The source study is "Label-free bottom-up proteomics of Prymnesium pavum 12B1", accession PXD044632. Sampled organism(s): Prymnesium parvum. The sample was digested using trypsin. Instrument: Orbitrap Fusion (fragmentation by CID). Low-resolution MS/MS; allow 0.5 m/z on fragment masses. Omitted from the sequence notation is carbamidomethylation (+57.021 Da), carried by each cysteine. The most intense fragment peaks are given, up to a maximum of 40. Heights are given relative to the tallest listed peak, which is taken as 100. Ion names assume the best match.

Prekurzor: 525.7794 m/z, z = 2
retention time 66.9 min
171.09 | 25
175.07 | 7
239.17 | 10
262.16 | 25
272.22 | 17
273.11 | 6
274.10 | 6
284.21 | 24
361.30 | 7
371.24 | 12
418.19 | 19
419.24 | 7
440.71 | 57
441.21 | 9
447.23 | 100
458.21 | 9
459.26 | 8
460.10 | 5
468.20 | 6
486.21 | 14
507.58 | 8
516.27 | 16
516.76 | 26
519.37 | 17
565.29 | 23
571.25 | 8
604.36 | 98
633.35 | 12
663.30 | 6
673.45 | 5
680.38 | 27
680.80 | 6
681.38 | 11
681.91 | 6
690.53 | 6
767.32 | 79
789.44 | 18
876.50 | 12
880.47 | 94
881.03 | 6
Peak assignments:
| m/z | ion |
|---|---|
| 880.47 | y8 |
| 767.32 | y7 |
| 440.71 | y8^2+ |
| 680.38 | y6 |
| 516.76 | prec-H2O^2+ |
| 171.09 | b2 |
| 262.16 | y2 |
| 284.21 | b3 |
| 565.29 | y5 |
| 418.19 | y4 |
| 789.44 | b8 |
| 486.21 | b5 |
| 371.24 | b4 |
| 876.50 | b9 |
| 633.35 | b6 |
| 175.07 | y1 |
| 419.24 | y4 13C |
| 361.30 | y3 |
| 468.20 | b5-H2O |
| 690.53 | b7 |
| 663.30 | y6-NH3 |
Rank 1: AVISDFGVSR (prob. 99%)
Modified residues: none
Calculated monoisotopic mass: 1049.5506 Da
Mass error: -6.0 ppm
Bonds covered: 8 of 9
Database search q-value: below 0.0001
Organism: Prymnesium parvum
Neutral mass: 1049.544 Da